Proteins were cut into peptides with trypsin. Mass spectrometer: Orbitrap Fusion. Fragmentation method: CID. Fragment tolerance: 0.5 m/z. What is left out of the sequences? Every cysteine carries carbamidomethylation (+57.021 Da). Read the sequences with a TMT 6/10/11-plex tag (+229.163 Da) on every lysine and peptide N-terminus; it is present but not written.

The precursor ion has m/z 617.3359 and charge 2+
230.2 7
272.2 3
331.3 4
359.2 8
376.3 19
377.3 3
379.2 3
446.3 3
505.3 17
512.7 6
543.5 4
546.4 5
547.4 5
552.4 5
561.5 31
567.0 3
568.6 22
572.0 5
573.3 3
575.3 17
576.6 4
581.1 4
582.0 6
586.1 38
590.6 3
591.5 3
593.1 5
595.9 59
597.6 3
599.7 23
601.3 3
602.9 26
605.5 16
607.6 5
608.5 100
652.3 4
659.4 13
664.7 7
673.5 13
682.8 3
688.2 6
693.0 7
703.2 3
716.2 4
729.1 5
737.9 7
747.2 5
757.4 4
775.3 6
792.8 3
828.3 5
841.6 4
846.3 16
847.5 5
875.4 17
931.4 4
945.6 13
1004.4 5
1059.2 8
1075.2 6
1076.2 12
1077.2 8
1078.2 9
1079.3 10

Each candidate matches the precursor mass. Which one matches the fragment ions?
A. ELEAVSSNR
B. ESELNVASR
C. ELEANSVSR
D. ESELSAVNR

Candidate D: ESELSAVNR. The b and y ions that match come to 6 for A, 8 for B, 4 for C and 12 for D.

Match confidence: firm, 99%
What each peak is: 272.2: y2-NH3+; 331.3: a1+; 359.2: b1+; 446.3: b2+; 546.4: y5+; 547.4: a3+; 575.3: b3+; 608.5: parent-H2O++; 659.4: y6+; 757.4: b5-H2O+; 775.3: b5+; 846.3: b6+; 875.4: y8+; 945.6: b7+